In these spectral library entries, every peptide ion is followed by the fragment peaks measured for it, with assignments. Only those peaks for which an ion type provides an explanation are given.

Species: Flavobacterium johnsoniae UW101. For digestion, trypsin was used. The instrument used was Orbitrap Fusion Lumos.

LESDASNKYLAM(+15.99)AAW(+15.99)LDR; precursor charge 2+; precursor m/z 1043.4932
158.091 = 4 (y1-17),
175.118 = 48 (y1),
215.137 = 18 (a2),
243.133 = 22 (b2),
274.102 = 11 (SDA internal),
290.144 = 4 (y2),
403.143 = 5 (ESDA internal),
403.227 = 6 (y3),
445.190 = 6 (b4),
488.231 = 5 (a5),
498.220 = 4 (b5-18),
516.228 = 5 (b5),
587.290 = 15 (y4-18),
605.300 = 14 (y4),
676.336 = 16 (y5),
699.289 = 6 (b7-18),
729.366 = 4 (y6-18),
747.373 = 25 (y6),
828.373 = 4 (b8-17),
830.409 = 31 (y7-64),
894.405 = 5 (y7),
901.446 = 57 (y8-64),
965.443 = 15 (y8),
990.448 = 7 (b9-18),
991.439 = 16 (b9-17),
1008.456 = 14 (b9),
1011.491 = 16 (p-64^2),
1014.529 = 72 (y9-64),
1078.528 = 13 (y9),
1177.591 = 100 (y10-64),
1241.591 = 20 (y10),
1305.685 = 28 (y11-64),
1369.686 = 5 (y11),
1419.726 = 17 (y12-64),
1506.754 = 17 (y13-64),
1507.757 = 18 (y13-64 iso1),
1779.853 = 6 (y16-64)
Match probability: 90%